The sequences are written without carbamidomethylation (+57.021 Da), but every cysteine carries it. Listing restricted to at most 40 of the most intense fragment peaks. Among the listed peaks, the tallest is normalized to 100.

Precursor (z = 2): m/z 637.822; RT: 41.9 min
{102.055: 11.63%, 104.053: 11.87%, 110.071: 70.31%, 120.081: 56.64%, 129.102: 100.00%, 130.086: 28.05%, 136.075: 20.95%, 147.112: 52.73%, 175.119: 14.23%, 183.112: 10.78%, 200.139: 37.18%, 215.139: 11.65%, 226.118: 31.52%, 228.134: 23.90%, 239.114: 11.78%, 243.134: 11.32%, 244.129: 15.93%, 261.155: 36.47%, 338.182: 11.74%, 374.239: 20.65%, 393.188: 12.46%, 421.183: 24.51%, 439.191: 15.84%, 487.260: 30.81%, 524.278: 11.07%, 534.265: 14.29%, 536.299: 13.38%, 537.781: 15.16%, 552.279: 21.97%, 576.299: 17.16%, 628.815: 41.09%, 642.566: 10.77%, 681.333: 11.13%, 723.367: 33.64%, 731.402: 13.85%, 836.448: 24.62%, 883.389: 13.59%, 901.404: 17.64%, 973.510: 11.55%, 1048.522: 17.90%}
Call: EATHLFSDLNK
P(correct): 0.99
Formula: C56H87N15O19 | Theoretical neutral mass: 1273.6303 Da | Matched intensity: 80% | Bond coverage: 8 of 10 | Taxon: Homo sapiens | Order taken from the database: E1-A2, S7-D8
Matched peaks: [(102.055, "a1"), (110.071, "immonium H"), (120.081, "immonium F"), (129.102, "y1-H2O"), (130.086, "y1-NH3"), (147.112, "y1"), (200.139, "internal LN-CO"), (228.134, "internal LN"), (239.114, "internal TH"), (244.129, "y2-NH3"), (261.155, "y2"), (374.239, "y3"), (421.183, "b4-H2O"), (439.191, "b4"), (487.260, "y8(2+)"), (524.278, "a5"), (534.265, "b5-H2O"), (537.781, "y9(2+)"), (552.279, "b5"), (576.299, "y5"), (628.815, "precursor-H2O(2+)"), (681.333, "b6-H2O"), (723.367, "y6"), (836.448, "y7"), (883.389, "b8-H2O"), (901.404, "b8"), (973.510, "y8")]

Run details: Species: Homo sapiens. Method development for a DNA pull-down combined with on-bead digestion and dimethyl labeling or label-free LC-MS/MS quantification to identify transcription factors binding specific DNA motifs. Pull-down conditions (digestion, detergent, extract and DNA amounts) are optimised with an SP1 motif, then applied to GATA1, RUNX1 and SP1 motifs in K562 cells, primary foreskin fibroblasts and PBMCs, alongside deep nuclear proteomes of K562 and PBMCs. Sample conditions: method: label-free. The digestion used trypsin. Fragmentation mode: HCD.